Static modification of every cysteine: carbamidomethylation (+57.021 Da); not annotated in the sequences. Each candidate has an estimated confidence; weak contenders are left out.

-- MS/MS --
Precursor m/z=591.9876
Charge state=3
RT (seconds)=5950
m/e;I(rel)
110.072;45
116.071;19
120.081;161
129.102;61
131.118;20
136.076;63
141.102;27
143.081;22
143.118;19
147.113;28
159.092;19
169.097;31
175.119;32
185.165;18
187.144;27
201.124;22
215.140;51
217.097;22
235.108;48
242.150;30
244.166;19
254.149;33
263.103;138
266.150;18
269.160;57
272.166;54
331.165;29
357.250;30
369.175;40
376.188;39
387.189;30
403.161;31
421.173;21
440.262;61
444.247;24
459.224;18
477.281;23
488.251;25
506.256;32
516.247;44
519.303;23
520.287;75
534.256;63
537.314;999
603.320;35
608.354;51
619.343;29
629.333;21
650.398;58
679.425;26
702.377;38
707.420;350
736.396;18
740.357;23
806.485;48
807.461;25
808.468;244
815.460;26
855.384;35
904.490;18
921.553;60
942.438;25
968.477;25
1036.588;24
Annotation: 147.113 y(1) +K | 740.357 y(7) | 855.384 y(8) +D | 968.477 y(9) +I | 440.262 b(4) | 537.314 b(5) +P | 269.160 b(5)^2 | 608.354 b(6) +A | 707.420 b(7) +V | 806.485 b(8) +V | 129.102 y(1)-18 | 116.071 y(2)-17^2 | 519.303 b(5)-18 | 520.287 b(5)-17 | 143.081 a(2) | 679.425 a(7) | 141.102 internal PA-28 | 169.097 internal PA | 136.076 Imm-Y
Candidate sequences: {"[Acetyl]-AGRLPAVVIDNGTGYTK": "high, 99%"}
PTMs: acetylation on the N-terminus
Chemical formula: C78H128N22O25
Error: -0.6 ppm
Explained intensity: 52%
Protein: Actin-related protein 3 (DPMN_061012, A0A9D4C722)
Location: 2-18
Precursor neutral mass: 1772.941 Da
Residues the ladder does not order: A1-L4, N11-T16
Apparently also in the isolation window: FDLTGIPPAPR, 2+, precursor 592.33. Ions: 175.119 y(1) | 263.103 b(2) | 376.188 b(3) | 534.256 b(5) | 650.398 y(6) | 808.468 y(8) | 921.553 y(9)

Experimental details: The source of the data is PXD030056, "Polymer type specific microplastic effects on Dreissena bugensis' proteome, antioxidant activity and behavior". The sample is from Dreissena rostriformis bugensis. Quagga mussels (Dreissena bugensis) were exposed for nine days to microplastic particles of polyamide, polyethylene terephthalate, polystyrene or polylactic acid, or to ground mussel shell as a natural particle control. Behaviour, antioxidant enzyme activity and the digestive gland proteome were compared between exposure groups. Sample conditions: material: digestive gland. Protease for the digest: trypsin. Tandem mass spectra were obtained on Q Exactive HF-X.